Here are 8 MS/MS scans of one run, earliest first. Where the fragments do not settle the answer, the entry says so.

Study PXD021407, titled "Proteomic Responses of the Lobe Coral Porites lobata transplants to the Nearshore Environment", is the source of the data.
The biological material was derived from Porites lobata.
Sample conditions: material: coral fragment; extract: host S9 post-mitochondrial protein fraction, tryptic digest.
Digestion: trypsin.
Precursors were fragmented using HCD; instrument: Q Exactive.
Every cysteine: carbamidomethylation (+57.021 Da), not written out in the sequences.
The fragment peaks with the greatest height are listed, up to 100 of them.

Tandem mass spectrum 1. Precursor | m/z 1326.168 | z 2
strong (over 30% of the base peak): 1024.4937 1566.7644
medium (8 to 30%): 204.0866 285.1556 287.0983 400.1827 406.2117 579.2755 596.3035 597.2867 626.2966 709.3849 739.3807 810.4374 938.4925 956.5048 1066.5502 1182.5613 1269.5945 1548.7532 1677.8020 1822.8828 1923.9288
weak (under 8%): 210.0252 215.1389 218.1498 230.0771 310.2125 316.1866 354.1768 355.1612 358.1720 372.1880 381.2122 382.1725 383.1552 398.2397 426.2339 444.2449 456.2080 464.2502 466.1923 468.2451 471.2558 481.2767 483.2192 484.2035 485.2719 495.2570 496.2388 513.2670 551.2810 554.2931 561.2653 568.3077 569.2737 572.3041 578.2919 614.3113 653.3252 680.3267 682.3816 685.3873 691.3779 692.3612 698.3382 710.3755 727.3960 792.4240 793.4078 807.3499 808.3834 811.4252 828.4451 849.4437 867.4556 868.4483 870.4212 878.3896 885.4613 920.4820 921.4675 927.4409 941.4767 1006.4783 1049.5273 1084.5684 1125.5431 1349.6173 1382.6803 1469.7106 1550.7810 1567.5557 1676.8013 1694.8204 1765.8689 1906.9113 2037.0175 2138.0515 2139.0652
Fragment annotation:
int LT	215.1389
y2+	218.1498
b2+	230.0771
int NGL	285.1556
b3+	287.0983
int TLT	316.1866
int GAQP	354.1768
int TGAQ	358.1720
a4+	372.1880
b4-H2O+	382.1725
b4-NH3+	383.1552
int NGLL	398.2397
b4+	400.1827
y4+	406.2117
int QPSL	426.2339
a5+	485.2719
b5-H2O+	495.2570
b5-NH3+	496.2388
b5+	513.2670
y5+	569.2737
b6-H2O+	596.3035
b6-NH3+	597.2867
b6+	614.3113
y6+	626.2966
b7-H2O+	709.3849
b7-NH3+	710.3755
b7+	727.3960
y7+	739.3807
b8-H2O+	810.4374
b8-NH3+	811.4252
b8+	828.4451
b9-H2O+	867.4556
b9-NH3+	868.4483
y8+	870.4212
b9+	885.4613
y9+	927.4409
b10-H2O+	938.4925
b10+	956.5048
y10+	1024.4937
b11-H2O+	1066.5502
b11+	1084.5684
y11+	1125.5431
y12+	1182.5613
y13+	1269.5945
y14+	1382.6803
y15+	1469.7106
y16-H2O+	1548.7532
y16+	1566.7644
y17-H2O+	1676.8013
y17-NH3+	1677.8020
y17+	1694.8204
y18+	1765.8689
y19+	1822.8828
y20-NH3+	1906.9113
y20+	1923.9288
y21+	2037.0175
y22+	2138.0515
y22+ isotope	2139.0652
Candidates:
1. DNGLLTLTGAQPSLSGTPGMLGYGMAK with an M+1 precursor - 0.99
Explained intensity: 79% | Backbone bonds with an ion: 23 of 26 | Residues whose order the peaks leave open: D1-N2, G24-M25, A26-K27

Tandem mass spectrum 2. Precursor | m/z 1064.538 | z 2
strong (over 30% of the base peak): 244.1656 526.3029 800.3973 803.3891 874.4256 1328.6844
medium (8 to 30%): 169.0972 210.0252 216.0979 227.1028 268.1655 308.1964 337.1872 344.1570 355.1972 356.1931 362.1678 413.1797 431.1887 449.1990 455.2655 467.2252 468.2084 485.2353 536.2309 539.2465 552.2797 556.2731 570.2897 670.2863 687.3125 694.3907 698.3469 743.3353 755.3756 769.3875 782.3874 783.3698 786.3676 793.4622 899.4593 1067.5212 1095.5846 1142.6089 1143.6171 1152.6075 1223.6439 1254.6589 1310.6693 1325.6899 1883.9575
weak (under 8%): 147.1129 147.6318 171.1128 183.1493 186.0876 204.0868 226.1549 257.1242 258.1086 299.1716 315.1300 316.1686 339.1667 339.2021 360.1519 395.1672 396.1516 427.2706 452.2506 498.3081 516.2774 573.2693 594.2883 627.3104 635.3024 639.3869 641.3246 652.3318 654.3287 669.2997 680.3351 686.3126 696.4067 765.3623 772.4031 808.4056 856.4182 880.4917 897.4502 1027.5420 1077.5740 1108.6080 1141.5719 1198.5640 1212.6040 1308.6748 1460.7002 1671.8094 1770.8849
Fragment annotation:
int AP	169.0972
int AV	171.1128
int AN	186.0876
y3-H2O+	216.0979
int QGA	257.1242
int AEG	258.1086
int PAV	268.1655
int ANL	299.1716
int LPP	308.1964
b3+	316.1686
int APAV	339.2021
y4-H2O+	344.1570
int PAVS	355.1972
int GANL	356.1931
int SSQG	360.1519
y4+	362.1678
y5-H2O+	431.1887
y5+	449.1990
int PPLF	455.2655
int PPLFA	526.3029
y6+	536.2309
int PAVSSQ	570.2897
b6+	573.2693
y7+	635.3024
b7-H2O+	669.2997
b7-NH3+	670.2863
b7+	687.3125
a8+	772.4031
b8-H2O+	782.3874
b8-NH3+	783.3698
y9-NH3+	786.3676
b8+	800.3973
y9+	803.3891
y10-H2O+	856.4182
y10+	874.4256
b9+	897.4502
b12+	1254.6589
b13-NH3+	1308.6748
y14-H2O+	1310.6693
b13+	1325.6899
y14+	1328.6844
y20+	1883.9575
Candidates:
1. LMAEGANLPPLFAPAVSSQGAS - 0.98
Explained intensity: 57% | Backbone bonds with an ion: 12 of 21 | Residues whose order the peaks leave open: L1-M2, E4-A6, P10-F12, P14-A15, Q19-S22

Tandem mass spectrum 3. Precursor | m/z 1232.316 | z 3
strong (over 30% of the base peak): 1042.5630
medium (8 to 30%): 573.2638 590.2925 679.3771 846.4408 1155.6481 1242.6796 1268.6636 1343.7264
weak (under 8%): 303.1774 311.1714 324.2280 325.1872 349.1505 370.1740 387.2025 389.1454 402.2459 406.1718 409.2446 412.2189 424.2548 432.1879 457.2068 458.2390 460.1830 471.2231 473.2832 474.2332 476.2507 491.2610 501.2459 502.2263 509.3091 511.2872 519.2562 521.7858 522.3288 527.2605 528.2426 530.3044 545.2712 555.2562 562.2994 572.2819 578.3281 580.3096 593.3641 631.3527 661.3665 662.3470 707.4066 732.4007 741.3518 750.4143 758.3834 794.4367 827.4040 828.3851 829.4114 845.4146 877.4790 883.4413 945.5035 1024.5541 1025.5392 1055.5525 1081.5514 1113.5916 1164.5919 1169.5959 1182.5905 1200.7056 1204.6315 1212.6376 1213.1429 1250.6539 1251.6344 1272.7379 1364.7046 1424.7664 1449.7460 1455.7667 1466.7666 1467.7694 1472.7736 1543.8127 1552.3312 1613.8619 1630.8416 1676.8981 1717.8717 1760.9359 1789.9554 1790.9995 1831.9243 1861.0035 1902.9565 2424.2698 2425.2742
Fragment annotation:
y2+	303.1774
int NVP	311.1714
int PLL	324.2280
int PLN	325.1872
b3+	349.1505
b4-NH3+	389.1454
y3+	402.2459
b4+	406.1718
int PTPL	409.2446
int SPLN	412.2189
int PLNV	424.2548
y4+	473.2832
a5+	491.2610
b5-H2O+	501.2459
b5-NH3+	502.2263
int PLLAN	509.3091
b5+	519.2562
y10++	521.7858
int PTPLL	522.3288
y5+	530.3044
a6+	562.2994
b6-H2O+	572.2819
b6-NH3+	573.2638
y11++	578.3281
int PASPLN	580.3096
b6+	590.2925
int PTPLLA	593.3641
y6+	631.3527
y7+	732.4007
b8-NH3+	741.3518
b8+	758.3834
b9-H2O+	827.4040
b9-NH3+	828.3851
y8-NH3+	829.4114
b9+	845.4146
y8+	846.4408
y9+	945.5035
y10-H2O+	1024.5541
y10-NH3+	1025.5392
y10+	1042.5630
b11+	1055.5525
y22++	1113.5916
y11+	1155.6481
b12+	1169.5959
y24++	1212.6376
y24++ isotope	1213.1429
y12+	1242.6796
b13-H2O+	1250.6539
b13-NH3+	1251.6344
b13+	1268.6636
y13+	1343.7264
b15-NH3+	1449.7460
b15+	1466.7666
y29++	1467.7694
y14+	1472.7736
y15+	1543.8127
y16+	1630.8416
b17+	1676.8981
y17+	1717.8717
y18+	1831.9243
y19+	1902.9565
y24+	2424.2698
y24+ isotope	2425.2742
Candidates:
1. NSFGLAPASPLNVPTPLLANSSAETSLPVNTTGAVQR with an M+3 precursor - 0.99
Explained intensity: 81% | Backbone bonds with an ion: 29 of 36 | Residues whose order the peaks leave open: N1-F3, P7-A8, P10-L11, P14-T15, P16-L17, Q36-R37

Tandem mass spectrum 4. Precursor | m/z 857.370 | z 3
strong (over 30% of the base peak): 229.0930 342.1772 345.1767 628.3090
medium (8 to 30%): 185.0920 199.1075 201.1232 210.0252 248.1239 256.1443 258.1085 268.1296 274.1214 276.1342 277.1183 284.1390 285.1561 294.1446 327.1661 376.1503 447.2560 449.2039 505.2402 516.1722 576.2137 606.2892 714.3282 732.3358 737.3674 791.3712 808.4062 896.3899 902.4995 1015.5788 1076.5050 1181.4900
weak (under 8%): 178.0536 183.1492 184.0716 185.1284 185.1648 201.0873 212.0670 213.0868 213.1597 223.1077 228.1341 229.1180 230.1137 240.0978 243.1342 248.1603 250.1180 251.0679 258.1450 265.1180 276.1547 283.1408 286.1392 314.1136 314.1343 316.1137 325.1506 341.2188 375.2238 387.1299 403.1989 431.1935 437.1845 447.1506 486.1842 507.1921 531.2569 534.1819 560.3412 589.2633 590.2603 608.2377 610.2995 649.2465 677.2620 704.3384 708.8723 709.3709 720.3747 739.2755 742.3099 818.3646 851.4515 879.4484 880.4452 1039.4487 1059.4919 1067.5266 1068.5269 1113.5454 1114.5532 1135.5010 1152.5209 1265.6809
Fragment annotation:
b2-NH3+	212.0670
b2+	229.0930
y2-H2O+	230.1137
y2+	248.1239
int PST-H2O	268.1296
int PST	286.1392
int TPD	314.1343
b3-NH3+	325.1506
y3-H2O+	327.1661
b3+	342.1772
y3+	345.1767
int PDY	376.1503
int PSTY	449.2039
b4+	505.2402
int PDYM	507.1921
y4+	531.2569
b5-NH3+	589.2633
b5+	606.2892
y5-H2O+	610.2995
y5+	628.3090
int PSTYPW	732.3358
y6+	791.3712
b7+	818.3646
y9+	1076.5050
b10-H2O+	1181.4900
Candidates:
1. NNLYTPDYMSYMPSTYPWPTQ with an M+1 precursor - 0.90
Explained intensity: 41% | Backbone bonds with an ion: 11 of 20 | Residues whose order the peaks leave open: P6-D7, Y8-M12, P13-T15, T20-Q21

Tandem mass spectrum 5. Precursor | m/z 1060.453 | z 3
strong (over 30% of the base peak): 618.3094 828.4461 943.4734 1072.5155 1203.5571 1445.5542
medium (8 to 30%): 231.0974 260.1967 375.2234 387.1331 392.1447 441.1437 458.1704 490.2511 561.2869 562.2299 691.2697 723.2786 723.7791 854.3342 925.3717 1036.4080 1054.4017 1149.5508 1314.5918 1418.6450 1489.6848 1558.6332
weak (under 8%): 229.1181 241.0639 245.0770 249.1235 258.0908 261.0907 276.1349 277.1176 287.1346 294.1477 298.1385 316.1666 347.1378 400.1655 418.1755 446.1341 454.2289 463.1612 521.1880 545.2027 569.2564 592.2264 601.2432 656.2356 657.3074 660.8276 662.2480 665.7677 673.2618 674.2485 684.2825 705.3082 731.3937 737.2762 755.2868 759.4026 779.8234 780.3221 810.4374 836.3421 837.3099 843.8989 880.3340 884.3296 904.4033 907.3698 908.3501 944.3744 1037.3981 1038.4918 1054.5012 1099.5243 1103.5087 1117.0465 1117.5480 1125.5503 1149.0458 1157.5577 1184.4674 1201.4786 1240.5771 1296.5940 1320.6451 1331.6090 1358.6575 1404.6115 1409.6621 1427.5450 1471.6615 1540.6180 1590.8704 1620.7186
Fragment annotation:
int VE	229.1181
int ED	245.0770
int EF-CO	249.1235
y2+	260.1967
int ME	261.0907
int EF	277.1176
int ASQ	287.1346
int LMA	316.1666
int SQM	347.1378
y3+	375.2234
int FED	392.1447
int NGM[Oxidation]V	418.1755
b5-NH3+	446.1341
int PLGAD	454.2289
b5+	463.1612
y4+	490.2511
int EFED	521.1880
b6-NH3+	545.2027
y5+	561.2869
b6+	562.2299
int PLGADD	569.2564
y6+	618.3094
y12-H2O++	657.3074
b7-H2O+	673.2618
b7-NH3+	674.2485
b7+	691.2697
y7+	731.3937
y8-H2O+	810.4374
y8+	828.4461
b8-NH3+	837.3099
b8+	854.3342
b9-H2O+	907.3698
b9-NH3+	908.3501
b9+	925.3717
y9+	943.4734
b10-H2O+	1036.4080
y10-H2O+	1054.5012
y10+	1072.5155
b11+	1201.4786
y11+	1203.5571
y12-NH3+	1314.5918
y12+	1331.6090
y13+	1418.6450
b13-H2O+	1427.5450
b13+	1445.5542
y14-H2O+	1471.6615
y14+	1489.6848
b14-H2O+	1540.6180
b14+	1558.6332
y15+	1620.7186
Candidates:
1. SGNGM[Oxidation]VEYAEFEDLMASQMEDPLGADDLK with an M+1 precursor - 0.99
Explained intensity: 71% | Backbone bonds with an ion: 21 of 28 | Residues whose order the peaks leave open: S1-M5, E10-F11, E12-D13, L28-K29

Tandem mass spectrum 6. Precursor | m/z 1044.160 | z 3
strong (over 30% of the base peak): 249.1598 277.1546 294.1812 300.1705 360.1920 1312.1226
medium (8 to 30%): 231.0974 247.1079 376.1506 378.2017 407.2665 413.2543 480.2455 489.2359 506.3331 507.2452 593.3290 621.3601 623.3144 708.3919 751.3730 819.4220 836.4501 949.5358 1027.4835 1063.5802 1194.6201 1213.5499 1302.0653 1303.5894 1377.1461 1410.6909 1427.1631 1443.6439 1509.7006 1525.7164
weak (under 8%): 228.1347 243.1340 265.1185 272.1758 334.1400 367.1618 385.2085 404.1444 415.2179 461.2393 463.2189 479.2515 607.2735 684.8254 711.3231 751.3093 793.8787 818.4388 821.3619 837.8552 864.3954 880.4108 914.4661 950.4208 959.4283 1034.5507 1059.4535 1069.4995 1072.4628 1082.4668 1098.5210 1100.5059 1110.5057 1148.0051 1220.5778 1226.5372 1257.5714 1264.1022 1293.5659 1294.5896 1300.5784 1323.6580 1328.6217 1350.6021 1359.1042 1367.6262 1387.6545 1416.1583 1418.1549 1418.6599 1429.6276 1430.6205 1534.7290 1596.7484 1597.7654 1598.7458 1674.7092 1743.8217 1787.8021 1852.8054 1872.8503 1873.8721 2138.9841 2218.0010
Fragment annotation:
int NL	228.1347
int TE	231.0974
int YT-H2O	247.1079
a2+	249.1598
int YT	265.1185
b2+	277.1546
y2+	294.1812
int FAD	334.1400
b3-H2O+	360.1920
b3+	378.2017
y3+	407.2665
int SDVL	415.2179
a4+	479.2515
b4-H2O+	489.2359
y4+	506.3331
b4+	507.2452
y5+	621.3601
int PSSTLH	623.3144
b12-H2O++	684.8254
y6+	708.3919
b14-H2O++	793.8787
y7-H2O+	818.4388
y7-NH3+	819.4220
y7+	836.4501
y8+	949.5358
b17-H2O++	959.4283
y9+	1063.5802
y18++	1069.4995
b19-NH3++	1082.4668
y10+	1194.6201
y23++	1312.1226
y11+	1323.6580
y24-H2O++	1367.6262
y12+	1410.6909
y25-H2O++	1418.1549
b25++	1418.6599
y25++	1427.1631
y13+	1525.7164
y14+	1596.7484
y14+ isotope	1597.7654
y15+	1743.8217
y16+	1872.8503
Candidates:
1. LYTEPSSTLHQEFADSEMNLQSDVLFK with an M+1 precursor - 0.85
Explained intensity: 66% | Backbone bonds with an ion: 19 of 26 | Residues whose order the peaks leave open: L1-Y2, P5-L9, H10-Q11, F26-K27

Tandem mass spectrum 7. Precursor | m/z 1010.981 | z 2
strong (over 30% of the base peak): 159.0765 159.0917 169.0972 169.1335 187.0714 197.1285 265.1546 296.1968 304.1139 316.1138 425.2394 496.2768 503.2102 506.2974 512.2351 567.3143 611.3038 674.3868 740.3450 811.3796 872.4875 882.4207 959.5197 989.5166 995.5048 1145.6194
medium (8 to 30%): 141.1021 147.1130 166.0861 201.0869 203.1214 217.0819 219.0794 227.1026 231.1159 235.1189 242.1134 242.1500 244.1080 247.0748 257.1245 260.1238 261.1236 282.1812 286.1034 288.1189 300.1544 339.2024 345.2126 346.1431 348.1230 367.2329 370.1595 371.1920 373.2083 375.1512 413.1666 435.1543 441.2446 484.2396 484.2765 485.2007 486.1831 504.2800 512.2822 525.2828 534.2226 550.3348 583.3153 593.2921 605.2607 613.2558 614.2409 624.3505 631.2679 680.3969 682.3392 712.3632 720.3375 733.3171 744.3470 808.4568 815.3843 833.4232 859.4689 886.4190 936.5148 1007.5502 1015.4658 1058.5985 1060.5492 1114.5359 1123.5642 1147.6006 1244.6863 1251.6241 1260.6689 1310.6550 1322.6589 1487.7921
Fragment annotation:
a2+	159.0765
y1+	166.0861
b2+	187.0714
int AST-H2O	242.1134
int AST	260.1238
y2+	265.1546
int STD-H2O	286.1034
a3+	288.1189
int PVV	296.1968
int VEA	300.1544
int STD	304.1139
b3+	316.1138
int DMV	346.1431
int TDM	348.1230
int VEAA	371.1920
int ASTD	375.1512
b4+	413.1666
int EPVV	425.2394
int STDM	435.1543
int ALQQ	441.2446
a5+	484.2396
int PVVEA	496.2768
b5+	512.2351
int PVVEAA	567.3143
b6-H2O+	593.2921
b6+	611.3038
b7+	740.3450
b8+	811.3796
b9+	882.4207
b10+	995.5048
b11+	1123.5642
b12+	1251.6241
b13+	1322.6589
Candidates:
1. DAEPVVEAALQQASTDMVF - 0.99
Explained intensity: 43% | Backbone bonds with an ion: 14 of 18 | Residues whose order the peaks leave open: D1-A2, S14-M17

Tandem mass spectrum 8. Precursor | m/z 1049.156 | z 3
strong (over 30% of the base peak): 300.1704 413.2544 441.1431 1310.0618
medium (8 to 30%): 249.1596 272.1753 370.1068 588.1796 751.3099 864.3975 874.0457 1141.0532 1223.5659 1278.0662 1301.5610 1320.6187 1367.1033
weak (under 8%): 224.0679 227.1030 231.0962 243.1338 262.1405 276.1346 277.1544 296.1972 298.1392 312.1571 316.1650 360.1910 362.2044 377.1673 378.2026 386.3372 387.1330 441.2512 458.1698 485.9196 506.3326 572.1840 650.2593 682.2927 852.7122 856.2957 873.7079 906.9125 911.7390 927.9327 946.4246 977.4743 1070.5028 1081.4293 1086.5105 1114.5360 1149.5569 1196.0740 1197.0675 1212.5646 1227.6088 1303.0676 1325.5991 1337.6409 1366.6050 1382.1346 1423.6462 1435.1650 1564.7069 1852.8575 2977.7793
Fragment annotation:
int PE	227.1030
int ET	231.0962
y2+	262.1405
a2+	272.1753
b2+	300.1704
y3+	377.1673
b3+	413.2544
y6+	650.2593
y7+	751.3099
y8+	864.3975
y9+	977.4743
y10+	1114.5360
b10+	1227.6088
y23-CH4SO++	1278.0662
y23-NH3++	1301.5610
y23++	1310.0618
y24++	1366.6050
y24++ isotope	1367.1033
Candidates:
1. LWILPETDQMM[Oxidation]AQEEAQHLITSADDDK with an M+1 precursor - 0.75
2. LWILPETDQM[Oxidation]MAQEEAQHLITSADDDK with an M+1 precursor - 0.10
Positional isomers that this scan does not fully resolve.